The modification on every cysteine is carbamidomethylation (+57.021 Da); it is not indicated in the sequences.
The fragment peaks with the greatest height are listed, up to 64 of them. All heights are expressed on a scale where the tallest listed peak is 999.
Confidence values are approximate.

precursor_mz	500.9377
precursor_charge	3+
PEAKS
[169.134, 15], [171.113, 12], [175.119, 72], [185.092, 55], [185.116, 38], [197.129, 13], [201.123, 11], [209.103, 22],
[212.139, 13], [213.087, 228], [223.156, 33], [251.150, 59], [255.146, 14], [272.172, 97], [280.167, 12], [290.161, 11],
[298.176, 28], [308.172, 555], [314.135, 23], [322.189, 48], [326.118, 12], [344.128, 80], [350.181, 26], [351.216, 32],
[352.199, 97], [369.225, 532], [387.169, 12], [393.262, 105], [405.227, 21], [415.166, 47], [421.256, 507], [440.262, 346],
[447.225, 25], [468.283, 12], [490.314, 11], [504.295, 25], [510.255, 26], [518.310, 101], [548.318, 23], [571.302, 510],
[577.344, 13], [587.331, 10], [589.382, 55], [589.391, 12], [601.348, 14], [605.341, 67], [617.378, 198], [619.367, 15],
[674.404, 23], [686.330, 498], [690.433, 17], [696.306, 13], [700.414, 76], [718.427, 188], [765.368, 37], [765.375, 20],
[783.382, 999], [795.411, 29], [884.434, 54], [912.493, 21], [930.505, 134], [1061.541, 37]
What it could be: {"VAHIPVTPDMAPPR": 0.99}
Mods: none
Explained intensity: 94%
Bond coverage: 12 of 13
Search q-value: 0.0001
Source protein: CTP synthase (LOC113507725, A0A7E5X1B5)
Protein positions: 131-144
Order not fixed by the main ion series: V1-A2
Peak annotations: int PV-CO 169.134 | b2 171.113 | y1 175.119 | int PD-CO 185.092 | y3++ 185.116 | int PV 197.129 | int VT 201.123 | int AH 209.103 | int PD 213.087 | int HI-CO 223.156 | int HI 251.150 | y2-NH3 255.146 | y2 272.172 | int PVT-H2O 280.167 | b3-H2O 290.161 | int PVT 298.176 | b3 308.172 | int TPD 314.135 | int AHI 322.189 | int PDM 344.128 | y3-H2O 351.216 | y3-NH3 352.199 | y3 369.225 | a4 393.262 | int PDMA 415.166 | b4 421.256 | y4 440.262 | a5 490.314 | int PVTPD 510.255 | b5 518.310 | y5 571.302 | a6 589.382 | b6 617.378 | y6 686.330 | a7 690.433 | b7-H2O 700.414 | b7 718.427 | y7-H2O 765.368 | y7 783.382 | y8 884.434 | b9-H2O 912.493 | b9 930.505 | b10 1061.541

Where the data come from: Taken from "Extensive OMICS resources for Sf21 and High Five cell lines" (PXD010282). The study covers Spodoptera frugiperda and Trichoplusia ni. Sample details: strain: High Five; material: cells; extract: tryptic peptides, high pH reversed-phase prefractionated; method: MaxQuant Andromeda peak list, HCD FTMS. Digestion was done with trypsin. Fragments with a clear isotope pattern were recalculated as singly charged ions.